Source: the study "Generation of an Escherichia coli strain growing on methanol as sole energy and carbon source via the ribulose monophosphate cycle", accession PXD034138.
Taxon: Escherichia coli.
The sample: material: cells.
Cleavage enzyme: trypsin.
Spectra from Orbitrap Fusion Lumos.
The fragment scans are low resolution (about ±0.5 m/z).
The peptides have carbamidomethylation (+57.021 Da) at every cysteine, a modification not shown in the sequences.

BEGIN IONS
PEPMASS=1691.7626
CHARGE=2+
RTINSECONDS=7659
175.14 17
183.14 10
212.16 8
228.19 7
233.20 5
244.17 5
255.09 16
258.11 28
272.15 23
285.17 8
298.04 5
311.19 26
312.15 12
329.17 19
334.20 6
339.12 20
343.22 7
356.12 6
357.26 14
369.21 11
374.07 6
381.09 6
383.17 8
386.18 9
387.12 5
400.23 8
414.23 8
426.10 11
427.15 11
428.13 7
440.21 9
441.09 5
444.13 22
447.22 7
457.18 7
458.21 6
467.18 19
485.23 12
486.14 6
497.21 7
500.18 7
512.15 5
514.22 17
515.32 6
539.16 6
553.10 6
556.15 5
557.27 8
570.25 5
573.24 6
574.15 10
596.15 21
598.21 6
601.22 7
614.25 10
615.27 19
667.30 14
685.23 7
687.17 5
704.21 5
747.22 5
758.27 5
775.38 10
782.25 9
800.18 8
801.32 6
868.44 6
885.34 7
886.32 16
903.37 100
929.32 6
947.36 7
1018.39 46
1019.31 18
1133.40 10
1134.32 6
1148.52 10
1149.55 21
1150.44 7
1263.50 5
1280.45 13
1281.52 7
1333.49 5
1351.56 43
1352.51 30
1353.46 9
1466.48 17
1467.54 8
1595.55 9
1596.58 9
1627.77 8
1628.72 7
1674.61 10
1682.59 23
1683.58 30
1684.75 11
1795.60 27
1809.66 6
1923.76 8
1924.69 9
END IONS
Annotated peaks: {"175.14": "y1", "183.14": "b2-H2O", "255.09": "y2-NH3", "258.11": "b3", "272.15": "y2", "329.17": "a4", "339.12": "b4-H2O", "357.26": "b4", "369.21": "y3-NH3", "386.18": "y3", "440.21": "y4-NH3", "467.18": "b5-H2O", "485.23": "b5", "497.21": "y5-NH3", "514.22": "y5", "515.32": "y5 iso1", "596.15": "b6-H2O", "598.21": "y6-NH3", "614.25": "b6", "615.27": "y6", "667.30": "b7-H2O", "685.23": "b7", "758.27": "y7-NH3", "775.38": "y7", "782.25": "b8-H2O", "800.18": "b8", "885.34": "y8-H2O", "886.32": "y8-NH3", "903.37": "y8", "929.32": "b9-H2O", "947.36": "b9", "1018.39": "y9", "1019.31": "y9 iso1", "1133.40": "y10", "1134.32": "y10 iso1", "1263.50": "y11-NH3", "1280.45": "y11", "1281.52": "y11 iso1", "1333.49": "y12-H2O", "1351.56": "y12", "1352.51": "y12 iso1", "1466.48": "y13", "1467.54": "y13 iso1", "1595.55": "y14", "1596.58": "y14 iso1", "1682.59": "y15", "1683.58": "p-NH3++", "1795.60": "y16", "1923.76": "y17", "1924.69": "y17 iso1"}
Candidates, best first:
1. EAGVQEADFLANVDKLSEDAFDDQCTGANPR (0.99)
Chemical formula: C141H216N40O55S
Mass error: +1.5 ppm
Backbone bonds with an ion: 23 of 30
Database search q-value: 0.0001
Source protein: Bifunctional aldehyde-alcohol dehydrogenase AdhE (adhE, P0A9Q8)
Protein positions: 817-847
Taxon: Escherichia coli